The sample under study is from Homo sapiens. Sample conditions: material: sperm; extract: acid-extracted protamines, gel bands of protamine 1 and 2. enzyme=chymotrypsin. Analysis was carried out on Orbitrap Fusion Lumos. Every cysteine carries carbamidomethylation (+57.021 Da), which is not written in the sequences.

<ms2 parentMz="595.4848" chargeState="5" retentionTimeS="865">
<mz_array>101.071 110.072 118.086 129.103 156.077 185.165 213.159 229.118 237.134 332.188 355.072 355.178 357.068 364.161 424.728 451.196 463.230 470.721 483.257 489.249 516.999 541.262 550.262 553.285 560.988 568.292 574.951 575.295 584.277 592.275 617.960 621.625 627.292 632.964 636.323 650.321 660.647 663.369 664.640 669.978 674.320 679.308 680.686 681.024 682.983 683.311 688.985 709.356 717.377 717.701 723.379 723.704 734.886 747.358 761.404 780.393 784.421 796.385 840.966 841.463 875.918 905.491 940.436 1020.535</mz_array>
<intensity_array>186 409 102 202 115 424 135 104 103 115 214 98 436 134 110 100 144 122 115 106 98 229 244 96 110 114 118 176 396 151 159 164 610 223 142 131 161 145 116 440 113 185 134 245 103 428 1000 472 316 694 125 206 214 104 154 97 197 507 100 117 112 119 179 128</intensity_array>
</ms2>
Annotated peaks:
  118.086 y1
  483.257 y4
  709.356 y6
  355.178 y6²⁺
  796.385 y7
  663.369 b5
  332.188 b5²⁺
  424.728 b7²⁺
  489.249 b8²⁺
  553.285 b9²⁺
  650.321 b11²⁺
  747.358 b13²⁺
  541.262 b14³⁺
  875.918 b15²⁺
  584.277 b15³⁺
  940.436 b16²⁺
  627.292 b16³⁺
  669.978 b17³⁺
  688.985 b18³⁺
  229.118 y2-H2O
  237.134 int HV
  364.161 int PEH
  451.196 int SPEH
  463.230 int PEHV
  592.275 int PEHVE
  101.071 immonium Q
  110.072 immonium H
What it could be:
  RQQLHGQEQGHHGQEEQGLSPEHVEV 99%
Modified residues: none
Formula: C123H189N43O44
Mass error: +0.1 ppm
Bond coverage: 15 of 25
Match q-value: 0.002
Organism: Homo sapiens
Observed mass: 2972.388 Da
Termini: one end was not made by the enzyme
Residues whose order the peaks leave open: R1-H5, G6-Q7, G10-H11, H12-G13, P21-E22, H23-E25